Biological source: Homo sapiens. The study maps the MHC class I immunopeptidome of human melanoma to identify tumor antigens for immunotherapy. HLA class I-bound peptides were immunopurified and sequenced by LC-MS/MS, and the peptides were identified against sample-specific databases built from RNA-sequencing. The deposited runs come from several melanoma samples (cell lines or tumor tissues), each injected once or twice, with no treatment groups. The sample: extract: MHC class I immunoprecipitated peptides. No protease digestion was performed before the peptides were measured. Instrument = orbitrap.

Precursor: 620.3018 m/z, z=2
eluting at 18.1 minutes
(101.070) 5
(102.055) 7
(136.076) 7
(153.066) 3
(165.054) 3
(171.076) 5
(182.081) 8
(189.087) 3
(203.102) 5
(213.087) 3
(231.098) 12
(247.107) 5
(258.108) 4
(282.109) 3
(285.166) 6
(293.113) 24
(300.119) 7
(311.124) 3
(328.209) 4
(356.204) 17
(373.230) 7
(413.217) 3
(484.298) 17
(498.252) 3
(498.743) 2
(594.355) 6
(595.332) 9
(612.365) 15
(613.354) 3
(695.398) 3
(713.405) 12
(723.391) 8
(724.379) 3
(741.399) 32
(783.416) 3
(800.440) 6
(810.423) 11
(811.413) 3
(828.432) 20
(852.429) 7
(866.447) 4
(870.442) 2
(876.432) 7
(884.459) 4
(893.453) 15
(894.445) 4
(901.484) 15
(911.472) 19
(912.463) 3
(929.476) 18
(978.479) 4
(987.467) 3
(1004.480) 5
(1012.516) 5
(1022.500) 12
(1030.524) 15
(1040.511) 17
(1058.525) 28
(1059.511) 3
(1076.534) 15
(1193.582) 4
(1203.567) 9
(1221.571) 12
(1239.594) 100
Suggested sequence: RQAKQESTEY
Estimated confidence: 99%
Competing matches: nothing close
Modifications: none
Elemental formula: C51H82N16O20
Precursor mass error: -0.1 ppm
Explained intensity: 71%
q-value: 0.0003
Protein match: Vimentin (VIM, P08670)
Organism: Homo sapiens
Order taken from the database: R1-Q2, Q5-E6
Peak annotations:
101.07  immonium Q
102.06  immonium E
136.08  immonium Y
171.08  int(ST-H2O)
182.08  y1
189.09  int(ST)
203.10  int(TE-CO)
213.09  int(TE-H2O)
231.10  int(TE)
258.11  int(QE)
285.17  b2
293.11  y2-H2O
311.12  y2
328.21  a3
356.20  b3
484.30  b4
595.33  b5-NH3
713.41  a6
723.39  b6-H2O
724.38  b6-NH3
741.40  b6
800.44  a7
810.42  b7-H2O
828.43  b7
901.48  a8
911.47  b8-H2O
929.48  b8
1030.52  a9
1040.51  b9-H2O
1058.53  b9
1239.59  parent